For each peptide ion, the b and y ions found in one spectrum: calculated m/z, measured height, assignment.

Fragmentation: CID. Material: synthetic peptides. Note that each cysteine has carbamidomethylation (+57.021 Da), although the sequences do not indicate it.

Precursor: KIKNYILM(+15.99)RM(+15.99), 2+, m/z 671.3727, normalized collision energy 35
• 242.186;8 = b2
• 370.281;15 = b3
• 469.190;8 = y3
• 550.783;69 = y8²⁺
• 582.274;23 = y4
• 588.850;31 = b9²⁺
• 607.325;100 = y9²⁺
• 647.388;15 = b5
• 695.358;23 = y5
• 760.472;15 = b6
• 858.421;31 = y6
• 873.556;15 = b7
• 972.464;46 = y7
• 1100.559;15 = y8
• 1176.692;15 = b9

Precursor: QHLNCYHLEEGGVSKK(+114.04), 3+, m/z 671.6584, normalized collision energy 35
• 261.156;18 = y1
• 266.125;1 = b2
• 288.179;2 = y4²⁺
• 316.690;3 = y5²⁺
• 345.201;2 = y6²⁺
• 379.209;4 = b3
• 389.251;9 = y2
• 408.677;3 = b6²⁺
• 409.722;2 = y7²⁺
• 474.243;3 = y8²⁺
• 476.283;41 = y3
• 477.206;9 = b7²⁺
• 493.252;1 = b4
• 530.785;10 = y9²⁺
• 533.748;5 = b8²⁺
• 575.351;18 = y4
• 598.269;8 = b9²⁺
• 599.315;22 = y10²⁺
• 632.373;28 = y5
• 653.282;100 = b5
• 662.791;68 = b10²⁺
• 680.846;9 = y11²⁺
• 689.394;56 = y6
• 691.301;3 = b11²⁺
• 719.812;3 = b12²⁺
• 760.862;41 = y12²⁺
• 769.346;6 = b13²⁺
• 812.862;4 = b14²⁺
• 816.346;3 = b6
• 818.437;100 = y7
• 874.425;76 = y14²⁺
• 876.910;6 = b15²⁺
• 942.955;13 = y15²⁺
• 947.479;20 = y8
• 953.405;3 = b7
• 1060.563;7 = y9
• 1195.531;4 = b9
• 1197.622;2 = y10
• 1520.716;1 = y12

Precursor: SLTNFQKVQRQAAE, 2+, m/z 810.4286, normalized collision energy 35
• 302.171;3 = b3
• 401.214;2 = y7²⁺
• 410.222;1 = b7²⁺
• 416.214;11 = b4
• 418.193;3 = y4
• 459.756;2 = b8²⁺
• 465.262;2 = y8²⁺
• 529.291;8 = y9²⁺
• 563.282;19 = b5
• 574.294;69 = y5
• 601.836;16 = b10²⁺
• 602.825;13 = y10²⁺
• 659.847;30 = y11²⁺
• 665.865;48 = b11²⁺
• 691.341;12 = b6
• 701.383;54 = b12²⁺
• 702.353;84 = y6
• 710.371;8 = y12²⁺
• 736.902;81 = b13²⁺
• 766.913;11 = y13²⁺
• 801.421;100 = y7
• 819.436;6 = b7
• 918.504;45 = b8
• 929.516;73 = y8
• 1046.563;27 = b9
• 1057.575;60 = y9
• 1202.664;20 = b10
• 1204.643;30 = y10
• 1318.686;15 = y11
• 1330.723;2 = b11

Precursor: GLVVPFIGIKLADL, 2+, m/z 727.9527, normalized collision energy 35
• 247.129;2 = y2
• 270.181;14 = b3
• 318.166;6 = y3
• 369.250;14 = b4
• 431.250;9 = y4
• 466.302;1 = b5
• 495.305;8 = y9²⁺
• 543.832;13 = y10²⁺
• 559.345;16 = y5
• 569.373;4 = b11²⁺
• 593.366;12 = y11²⁺
• 604.892;20 = b12²⁺
• 613.371;6 = b6
• 642.900;4 = y12²⁺
• 662.405;40 = b13²⁺
• 672.429;12 = y6
• 699.442;6 = y13²⁺
• 783.476;8 = b8
• 842.535;8 = y8
• 896.560;14 = b9
• 989.603;4 = y9
• 1024.655;7 = b10
• 1086.656;100 = y10
• 1137.739;7 = b11
• 1185.724;7 = y11
• 1208.776;16 = b12
• 1323.803;1 = b13

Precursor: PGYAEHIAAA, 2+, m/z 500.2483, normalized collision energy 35
• 161.092;4 = y2
• 232.129;3 = y3
• 318.145;3 = b3
• 328.145;6 = b6²⁺
• 345.213;3 = y4
• 384.687;25 = b7²⁺
• 389.182;3 = b4
• 420.206;78 = b8²⁺
• 423.211;2 = y8²⁺
• 451.722;2 = y9²⁺
• 455.725;100 = b9²⁺
• 482.272;21 = y5
• 518.225;5 = b5
• 611.315;3 = y6
• 655.283;18 = b6
• 682.352;5 = y7
• 768.367;17 = b7
• 839.405;16 = b8
• 845.415;6 = y8
• 902.437;5 = y9
• 910.442;2 = b9

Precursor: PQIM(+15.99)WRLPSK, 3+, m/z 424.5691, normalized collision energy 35
• 147.113;21 = y1
• 226.119;31 = b2
• 234.145;3 = y2
• 300.695;3 = y5²⁺
• 331.198;8 = y3
• 339.203;13 = b3
• 393.735;21 = y6²⁺
• 414.713;21 = b6²⁺
• 444.282;5 = y4
• 467.252;18 = y7²⁺
• 471.255;13 = b7²⁺
• 486.238;10 = b4
• 519.781;13 = b8²⁺
• 523.794;100 = y8²⁺
• 563.297;82 = b9²⁺
• 587.824;69 = y9²⁺
• 600.383;5 = y5